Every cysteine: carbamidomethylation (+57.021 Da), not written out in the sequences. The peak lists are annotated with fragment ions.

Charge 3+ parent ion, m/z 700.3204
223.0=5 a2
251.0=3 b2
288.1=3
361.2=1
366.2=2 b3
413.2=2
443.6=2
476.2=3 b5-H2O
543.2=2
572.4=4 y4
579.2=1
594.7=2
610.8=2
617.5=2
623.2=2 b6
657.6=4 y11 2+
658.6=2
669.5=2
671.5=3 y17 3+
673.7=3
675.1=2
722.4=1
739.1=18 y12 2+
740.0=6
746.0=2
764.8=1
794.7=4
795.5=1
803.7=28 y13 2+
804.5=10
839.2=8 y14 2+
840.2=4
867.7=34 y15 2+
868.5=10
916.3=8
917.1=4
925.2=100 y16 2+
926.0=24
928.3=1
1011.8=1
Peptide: SYN(deam)GAEYNDVVGKEPNWR
Confidence: 0.98
Lower-ranked matches: none close
Chemical formula: C92H131N25O32 | Intensity explained: 67% | Observed mass: 2097.939 Da

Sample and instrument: Species of origin: Arabidopsis thaliana. For digestion, trypsin was used. Tandem mass spectra were obtained on LTQ Orbitrap Velos. Fragment masses are of low resolution, good to about 0.5 m/z.